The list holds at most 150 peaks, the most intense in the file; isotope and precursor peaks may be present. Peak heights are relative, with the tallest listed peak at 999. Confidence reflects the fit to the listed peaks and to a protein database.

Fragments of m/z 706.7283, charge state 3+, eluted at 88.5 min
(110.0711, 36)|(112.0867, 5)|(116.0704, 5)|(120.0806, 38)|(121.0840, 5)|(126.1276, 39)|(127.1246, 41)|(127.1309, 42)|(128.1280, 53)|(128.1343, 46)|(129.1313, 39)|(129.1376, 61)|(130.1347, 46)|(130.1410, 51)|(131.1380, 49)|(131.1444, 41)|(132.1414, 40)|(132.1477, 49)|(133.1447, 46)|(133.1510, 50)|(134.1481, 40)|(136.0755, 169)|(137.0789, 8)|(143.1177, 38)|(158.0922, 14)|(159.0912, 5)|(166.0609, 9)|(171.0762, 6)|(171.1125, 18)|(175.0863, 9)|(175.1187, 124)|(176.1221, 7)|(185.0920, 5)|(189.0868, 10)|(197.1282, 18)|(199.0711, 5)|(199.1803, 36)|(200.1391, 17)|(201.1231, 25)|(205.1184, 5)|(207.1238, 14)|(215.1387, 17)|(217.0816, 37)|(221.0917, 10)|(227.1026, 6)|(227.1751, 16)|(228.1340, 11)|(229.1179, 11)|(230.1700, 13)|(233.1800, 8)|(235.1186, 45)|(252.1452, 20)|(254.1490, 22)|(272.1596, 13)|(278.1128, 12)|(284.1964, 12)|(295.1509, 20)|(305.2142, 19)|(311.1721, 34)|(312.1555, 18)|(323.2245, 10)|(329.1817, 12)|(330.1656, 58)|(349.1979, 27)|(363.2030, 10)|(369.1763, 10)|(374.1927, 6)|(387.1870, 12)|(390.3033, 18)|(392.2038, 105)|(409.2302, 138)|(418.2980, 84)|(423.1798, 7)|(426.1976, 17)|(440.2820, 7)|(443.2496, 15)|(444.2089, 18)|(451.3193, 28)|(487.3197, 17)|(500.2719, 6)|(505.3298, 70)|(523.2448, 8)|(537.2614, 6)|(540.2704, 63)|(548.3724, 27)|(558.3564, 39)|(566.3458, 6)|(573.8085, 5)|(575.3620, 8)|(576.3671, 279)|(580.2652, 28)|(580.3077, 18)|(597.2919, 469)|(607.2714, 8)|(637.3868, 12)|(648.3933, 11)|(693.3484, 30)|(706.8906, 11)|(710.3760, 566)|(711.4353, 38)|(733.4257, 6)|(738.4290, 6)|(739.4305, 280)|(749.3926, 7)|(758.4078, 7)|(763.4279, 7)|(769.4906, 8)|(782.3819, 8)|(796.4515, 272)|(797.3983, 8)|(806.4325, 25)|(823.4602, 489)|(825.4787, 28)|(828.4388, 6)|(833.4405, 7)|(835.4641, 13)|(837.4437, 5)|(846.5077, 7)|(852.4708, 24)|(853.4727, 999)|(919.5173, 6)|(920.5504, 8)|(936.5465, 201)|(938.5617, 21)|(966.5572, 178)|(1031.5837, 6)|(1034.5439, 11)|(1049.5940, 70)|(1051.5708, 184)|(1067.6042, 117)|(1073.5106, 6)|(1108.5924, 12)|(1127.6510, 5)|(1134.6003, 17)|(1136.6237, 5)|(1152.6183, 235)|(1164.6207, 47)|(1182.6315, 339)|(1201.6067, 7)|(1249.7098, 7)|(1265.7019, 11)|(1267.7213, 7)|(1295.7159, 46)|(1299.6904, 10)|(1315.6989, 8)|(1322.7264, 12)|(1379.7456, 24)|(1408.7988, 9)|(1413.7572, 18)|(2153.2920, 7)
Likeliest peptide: [TMTpro]-LSAYGGITDIIIGMPHR (very high)
Molecular formula: C89[13C]7H157N23[15N]2O26S
Error: +0.1 ppm
Intensity explained: 92%
Cleavages seen: 15 of 16
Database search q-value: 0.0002
Measured neutral mass: 2117.163 Da
Order taken from the database: P15-H16
Explained peaks: imm H (110.0711) | imm R-NH3 (112.0867) | reporter ion (126.1276) | reporter ion (127.1246) | reporter ion (127.1309) | reporter ion (128.1280) | reporter ion (128.1343) | reporter ion (129.1313) | reporter ion (129.1376) | reporter ion (130.1347) | reporter ion (130.1410) | reporter ion (131.1380) | reporter ion (131.1444) | reporter ion (132.1414) | reporter ion (132.1477) | reporter ion (133.1447) | reporter ion (133.1510) | reporter ion (134.1481) | imm Y (136.0755) | imm Y isotope (137.0789) | int(GI-CO) (143.1177) | y1-NH3 (158.0922) | int(GI) (171.1125) | y1 (175.1187) | y1 isotope (176.1221) | int(TD-CO) (189.0868) | int(IT-H2O) (197.1282) | int(TD-H2O) (199.0711) | int(II-CO) (199.1803) | int(DI-CO) (201.1231) | y3^2 (205.1184) | int(PH-CO) (207.1238) | int(IT) (215.1387) | int(TD) (217.0816) | int(YG) (221.0917) | int(II) (227.1751) | int(GGI) (228.1340) | int(DI) (229.1179) | int(PH) (235.1186) | int(GIT-H2O) (254.1490) | int(GIT) (272.1596) | int(YGG) (278.1128) | int(IIG) (284.1964) | y2-NH3 (295.1509) | intact tag (305.2142) | int(ITD-H2O) (312.1555) | int(GGIT) (329.1817) | int(ITD) (330.1656) | int(GITD) (387.1870) | a1 (390.3033) | y3-NH3 (392.2038) | y3 (409.2302) | b1 (418.2980) | int(GMPH) (423.1798) | int(ITDI) (443.2496) | b2-H2O (487.3197) | b2 (505.3298) | y4-NH3 (523.2448) | y4 (540.2704) | a3 (548.3724) | b3-H2O (558.3564) | b3 (576.3671) | y5-NH3 (580.2652) | y5 (597.2919) | y6-NH3 (693.3484) | y6 (710.3760) | a4 (711.4353) | b4 (739.4305) | b5 (796.4515) | y7-NH3 (806.4325) | y7 (823.4602) | a6 (825.4787) | b6-H2O (835.4641) | b6 (853.4727) | y8-NH3 (919.5173) | y8 (936.5465) | a7 (938.5617) | b7 (966.5572) | y9-NH3 (1034.5439) | b8-H2O (1049.5940) | y9 (1051.5708) | b8 (1067.6042) | y10-H2O (1134.6003) | y10 (1152.6183) | b9-H2O (1164.6207) | b9 (1182.6315) | y11 (1265.7019) | a10 (1267.7213) | b10 (1295.7159) | y12 (1322.7264) | y13 (1379.7456) | b11 (1408.7988)

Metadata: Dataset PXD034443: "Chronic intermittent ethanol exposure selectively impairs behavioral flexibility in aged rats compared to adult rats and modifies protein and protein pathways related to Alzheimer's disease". The sample originates from Rattus norvegicus. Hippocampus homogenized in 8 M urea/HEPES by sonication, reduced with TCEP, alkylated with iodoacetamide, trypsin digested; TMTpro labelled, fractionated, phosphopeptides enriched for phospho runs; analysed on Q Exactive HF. Experimental condition: material: hippocampus; time: young adult (8 weeks old at start); tmt mix: ethanol gavage and water gavage rats; fraction: 17. Protein cleavage by trypsin. The experiment used Q Exactive HF as its mass spectrometer.